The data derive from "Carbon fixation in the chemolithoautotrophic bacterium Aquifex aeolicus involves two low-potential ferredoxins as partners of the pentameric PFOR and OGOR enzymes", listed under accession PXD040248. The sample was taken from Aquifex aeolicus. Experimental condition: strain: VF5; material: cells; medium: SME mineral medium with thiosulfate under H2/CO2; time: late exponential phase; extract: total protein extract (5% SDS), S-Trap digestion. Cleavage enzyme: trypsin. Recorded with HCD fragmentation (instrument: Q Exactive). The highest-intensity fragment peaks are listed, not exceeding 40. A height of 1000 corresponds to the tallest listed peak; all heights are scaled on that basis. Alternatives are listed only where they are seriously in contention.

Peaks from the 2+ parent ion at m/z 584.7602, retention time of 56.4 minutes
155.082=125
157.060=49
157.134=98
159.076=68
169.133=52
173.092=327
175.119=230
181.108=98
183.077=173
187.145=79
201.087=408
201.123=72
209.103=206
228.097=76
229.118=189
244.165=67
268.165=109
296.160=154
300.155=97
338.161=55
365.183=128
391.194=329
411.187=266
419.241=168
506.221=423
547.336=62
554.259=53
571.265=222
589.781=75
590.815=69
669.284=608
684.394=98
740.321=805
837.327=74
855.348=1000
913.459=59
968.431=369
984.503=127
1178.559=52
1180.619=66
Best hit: EALDAYDSER
Chance of being right: 99%
Mods: none | Molecular formula: C48H73N13O21 | Calculated monoisotopic mass: 1167.5044 Da | Precursor error: +1.2 ppm | Bond coverage: 7 of 9 | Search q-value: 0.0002 | From protein: Beta sliding clamp (dnaN, O67725) | Taxon: Aquifex aeolicus | Observed mass: 1167.506 Da | Cleavage: one end was not made by the enzyme
Assigned peaks: 175.12 is y1; 391.19 is y3; 506.22 is y4; 669.28 is y5; 740.32 is y6; 855.35 is y7; 968.43 is y8; 201.09 is b2; 183.08 is b2-H2O; 296.16 is b3-H2O; 411.19 is b4-H2O; 173.09 is a2; 201.12 is int(LD-CO); 229.12 is int(LD); 300.16 is int(ALD)